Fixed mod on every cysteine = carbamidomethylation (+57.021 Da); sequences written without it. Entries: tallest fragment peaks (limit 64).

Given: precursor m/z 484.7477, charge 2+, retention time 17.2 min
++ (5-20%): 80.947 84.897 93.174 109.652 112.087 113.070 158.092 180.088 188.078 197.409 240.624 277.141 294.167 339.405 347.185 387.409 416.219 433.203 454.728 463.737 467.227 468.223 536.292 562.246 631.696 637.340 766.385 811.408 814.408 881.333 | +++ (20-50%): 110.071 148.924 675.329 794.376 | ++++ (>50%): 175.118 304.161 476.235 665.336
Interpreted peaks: {"175.12": "y1 +R", "304.16": "y2 +E", "433.20": "y3 +E", "562.25": "y4 +E", "675.33": "y5 +L", "416.22": "y6(2+) +R", "294.17": "b2 +HR", "536.29": "b4 +LE", "665.34": "b5 +E", "794.38": "b6 +E", "158.09": "y1-17", "814.41": "y6-17", "277.14": "b2-17", "637.34": "a5", "766.39": "a6", "476.24": "p-17(2+)", "110.07": "Imm-H", "112.09": "Imm-R-17"}
Potential peptides:
1. HRLEEER, probability 0.99
Modified residues: none
Error: -2.8 ppm
Intensity explained: 71%
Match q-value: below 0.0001
Observed mass: 967.481 Da
Residues the ladder does not order: none

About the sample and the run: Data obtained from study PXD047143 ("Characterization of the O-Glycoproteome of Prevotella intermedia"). The material is from Prevotella intermedia ATCC 25611 = DSM 20706. Sample conditions: strain: ATCC 25611. Protein cleavage by trypsin. Run on Orbitrap Fusion Lumos.